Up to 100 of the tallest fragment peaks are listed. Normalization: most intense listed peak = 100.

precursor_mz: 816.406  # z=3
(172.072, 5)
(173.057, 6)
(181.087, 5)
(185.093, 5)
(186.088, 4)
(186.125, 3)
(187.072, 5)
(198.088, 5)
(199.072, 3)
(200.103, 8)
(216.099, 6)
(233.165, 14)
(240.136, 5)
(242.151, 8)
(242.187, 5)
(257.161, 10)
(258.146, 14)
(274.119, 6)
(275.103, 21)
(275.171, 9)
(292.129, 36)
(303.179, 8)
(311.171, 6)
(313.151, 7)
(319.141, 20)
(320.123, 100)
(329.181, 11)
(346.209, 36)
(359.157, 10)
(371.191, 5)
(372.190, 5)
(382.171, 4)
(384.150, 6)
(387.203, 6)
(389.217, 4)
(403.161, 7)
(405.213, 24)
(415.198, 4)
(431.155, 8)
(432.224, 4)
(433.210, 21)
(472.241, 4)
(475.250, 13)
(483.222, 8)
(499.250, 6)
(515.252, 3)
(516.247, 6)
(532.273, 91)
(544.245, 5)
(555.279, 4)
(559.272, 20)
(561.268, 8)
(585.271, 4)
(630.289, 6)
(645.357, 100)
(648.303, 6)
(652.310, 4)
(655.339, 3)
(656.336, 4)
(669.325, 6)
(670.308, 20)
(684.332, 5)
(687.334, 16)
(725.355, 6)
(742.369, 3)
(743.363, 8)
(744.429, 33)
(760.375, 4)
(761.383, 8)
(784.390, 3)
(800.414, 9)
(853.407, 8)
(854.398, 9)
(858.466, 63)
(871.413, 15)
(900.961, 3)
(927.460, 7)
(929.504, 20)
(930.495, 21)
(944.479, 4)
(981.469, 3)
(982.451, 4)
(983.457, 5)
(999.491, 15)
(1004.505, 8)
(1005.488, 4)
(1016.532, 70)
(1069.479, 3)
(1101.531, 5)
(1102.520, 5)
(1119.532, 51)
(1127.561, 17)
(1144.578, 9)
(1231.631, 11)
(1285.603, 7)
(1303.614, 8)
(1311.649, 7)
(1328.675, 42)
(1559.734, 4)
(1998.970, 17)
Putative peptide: N(deam)GFIQSLKDDPSQSANVLGEAQK (confidence 95%)
Modifications: deamidation on N1 | Chemical formula: C104H167N29O39 | Monoisotopic mass: 2446.1976 Da | Share of listed intensity explained: 72% | Cleavages seen: 19 of 22 | Protein: Immunoglobulin G-binding protein A (spa, P38507) | Residues: 62-84 | Residues whose order the peaks leave open: N1-G2, K8-D9, Q22-K23
Peak annotations: 173.06 = b2+; 185.09 = internal PS; 186.09 = internal AN; 187.07 = internal GE; 198.09 = internal QS-H2O; 200.10 = internal AQ; 216.10 = internal QS; 242.15 = internal IQ; 242.19 = internal LK; 257.16 = y2-H2O+; 258.15 = y2-NH3+; 275.17 = y2+; 292.13 = a3+; 313.15 = internal PSQ; 320.12 = b3+; 329.18 = y3-NH3+; 346.21 = y3+; 359.16 = internal KDD; 371.19 = internal LGEA; 372.19 = internal SANV; 389.22 = internal FIQ; 405.21 = a4+; 415.20 = b4-H2O+; 433.21 = b4+; 472.24 = internal LKDD; 475.25 = y4+; 515.25 = y5-NH3+; 532.27 = y5+; 544.25 = b5-NH3+; 561.27 = b5+; 630.29 = b6-H2O+; 645.36 = y6+; 648.30 = b6+; 652.31 = b12++; 656.34 = y13-NH3++; 743.36 = b7-H2O+; 744.43 = y7+; 761.38 = b7+; 858.47 = y8+; 929.50 = y9+; 1004.51 = b9+; 1016.53 = y10+; 1101.53 = b10-H2O+; 1102.52 = b10-NH3+; 1119.53 = b10+; 1127.56 = y11-NH3+; 1144.58 = y11+; 1231.63 = y12+; 1285.60 = b12-H2O+; 1303.61 = b12+; 1311.65 = y13-NH3+; 1328.68 = y13+

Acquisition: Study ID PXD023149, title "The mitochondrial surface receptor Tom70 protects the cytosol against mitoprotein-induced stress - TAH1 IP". In terms of species, the sample is from Saccharomyces cerevisiae. Conditions of this sample: material: cell lysate; extract: GFP-Trap immunoprecipitate. Enzyme: trypsin. Instrument used: Q Exactive HF. The software merged each recognised isotope cluster into one peak at charge 1.